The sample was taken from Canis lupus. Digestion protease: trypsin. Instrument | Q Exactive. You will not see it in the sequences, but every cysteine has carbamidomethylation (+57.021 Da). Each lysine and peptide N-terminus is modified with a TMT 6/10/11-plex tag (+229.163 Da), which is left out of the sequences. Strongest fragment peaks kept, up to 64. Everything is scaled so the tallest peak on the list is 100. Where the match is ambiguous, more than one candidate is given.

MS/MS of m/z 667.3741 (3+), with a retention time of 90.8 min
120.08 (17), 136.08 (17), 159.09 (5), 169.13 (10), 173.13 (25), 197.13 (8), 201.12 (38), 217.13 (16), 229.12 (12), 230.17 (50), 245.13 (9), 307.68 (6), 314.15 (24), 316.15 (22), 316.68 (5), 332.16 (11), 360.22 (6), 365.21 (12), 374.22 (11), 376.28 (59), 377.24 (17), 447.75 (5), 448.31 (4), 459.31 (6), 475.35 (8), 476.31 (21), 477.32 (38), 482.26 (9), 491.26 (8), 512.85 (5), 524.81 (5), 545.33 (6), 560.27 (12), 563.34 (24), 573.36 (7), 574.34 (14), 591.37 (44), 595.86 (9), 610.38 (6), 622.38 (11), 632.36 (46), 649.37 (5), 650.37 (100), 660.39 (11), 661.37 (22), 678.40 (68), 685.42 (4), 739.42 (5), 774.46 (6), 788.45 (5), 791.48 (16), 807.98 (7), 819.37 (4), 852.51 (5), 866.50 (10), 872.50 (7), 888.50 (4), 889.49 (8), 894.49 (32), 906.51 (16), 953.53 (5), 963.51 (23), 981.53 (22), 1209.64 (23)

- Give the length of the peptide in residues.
  14 residues long.

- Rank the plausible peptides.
  1. FVSSPFSLDLSNTK (99%)

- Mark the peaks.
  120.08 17 F immonium
136.08 17 unknown
159.09 5 unknown
169.13 10 unknown
173.13 25 internal-SL-CO
197.13 8 unknown
201.12 38 internal-SL
217.13 16 internal-PF-CO
229.12 12 internal-LD
230.17 50 tag ion
245.13 9 internal-PF
307.68 6 unknown
314.15 24 internal-SPF-H2O
316.15 22 internal-SLD
316.68 5 unknown
332.16 11 internal-SPF
360.22 6 unknown
365.21 12 unknown
374.22 11 unknown
376.28 59 y1+
377.24 17 b1+
447.75 5 unknown
448.31 4 a2+
459.31 6 y2-H2O+
475.35 8 unknown
476.31 21 b2+
477.32 38 y2+
482.26 9 unknown
491.26 8 unknown
512.85 5 unknown
524.81 5 unknown
545.33 6 b3-H2O+
560.27 12 internal-PFSLD
563.34 24 b3+
573.36 7 y3-H2O+
574.34 14 y3-NH3+
591.37 44 y3+
595.86 9 unknown
610.38 6 unknown
622.38 11 a4+
632.36 46 b4-H2O+
649.37 5 unknown
650.37 100 b4+
660.39 11 y4-H2O+
661.37 22 precursor-H2O+++
678.40 68 y4+
685.42 4 unknown
739.42 5 unknown
774.46 6 y5-NH3+
788.45 5 unknown
791.48 16 y5+
807.98 7 unknown
819.37 4 unknown
852.51 5 unknown
866.50 10 a6+
872.50 7 unknown
888.50 4 y6-H2O+
889.49 8 y6-NH3+
894.49 32 b6+
906.51 16 y6+
953.53 5 a7+
963.51 23 b7-H2O+
981.53 22 b7+
1209.64 23 b9+

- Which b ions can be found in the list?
  b1, b2, b3, b4, b6, b7 and b9.

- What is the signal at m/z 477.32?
  m/z 477.32 is y2+: the last 2 residues (TK), charge 1+.

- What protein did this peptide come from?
  C4a anaphylatoxin (LOC481722, A0A8P0PB17), residues 514 to 527 (shared; other genes: 1).

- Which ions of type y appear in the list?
  y1, y2, y3, y4, y5 and y6.